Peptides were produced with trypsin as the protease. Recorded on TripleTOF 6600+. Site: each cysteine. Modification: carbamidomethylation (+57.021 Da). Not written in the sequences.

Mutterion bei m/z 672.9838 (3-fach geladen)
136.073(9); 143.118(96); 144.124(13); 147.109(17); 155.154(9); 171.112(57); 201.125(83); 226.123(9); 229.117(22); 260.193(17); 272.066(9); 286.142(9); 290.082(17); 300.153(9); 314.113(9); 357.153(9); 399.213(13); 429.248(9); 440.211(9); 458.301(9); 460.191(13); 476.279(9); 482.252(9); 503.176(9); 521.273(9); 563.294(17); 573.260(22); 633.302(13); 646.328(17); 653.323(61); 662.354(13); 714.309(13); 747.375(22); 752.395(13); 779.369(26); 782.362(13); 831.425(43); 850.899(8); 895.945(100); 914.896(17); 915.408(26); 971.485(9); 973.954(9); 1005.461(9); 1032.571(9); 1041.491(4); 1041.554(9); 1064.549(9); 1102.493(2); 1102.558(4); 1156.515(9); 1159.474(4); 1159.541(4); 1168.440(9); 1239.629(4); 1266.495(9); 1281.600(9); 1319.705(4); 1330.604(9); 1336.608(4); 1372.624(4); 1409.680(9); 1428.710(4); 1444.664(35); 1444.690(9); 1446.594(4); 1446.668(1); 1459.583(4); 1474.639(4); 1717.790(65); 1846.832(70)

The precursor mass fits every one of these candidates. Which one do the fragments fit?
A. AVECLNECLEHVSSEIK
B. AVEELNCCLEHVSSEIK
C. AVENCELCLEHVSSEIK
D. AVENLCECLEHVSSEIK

A
Matching b and y ions: 13 for A, 9 for B, 9 for C and 9 for D.

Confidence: secure
Marked peaks: 147.109 = y1, 260.193 = y2, 476.279 = y4, 563.294 = y5, 1041.554 = y9, 521.273 = y9(2+), 1330.604 = y11, 1444.664 = y12, 779.369 = y13(2+), 1717.790 = y14, 1846.832 = y15, 171.112 = b2, 300.153 = b3, 460.191 = b4, 573.260 = b5, 714.309 = y12-17(2+), 850.899 = y14-17(2+), 914.896 = y15-18(2+), 915.408 = y15-17(2+), 143.118 = a2, 229.117 = int. VE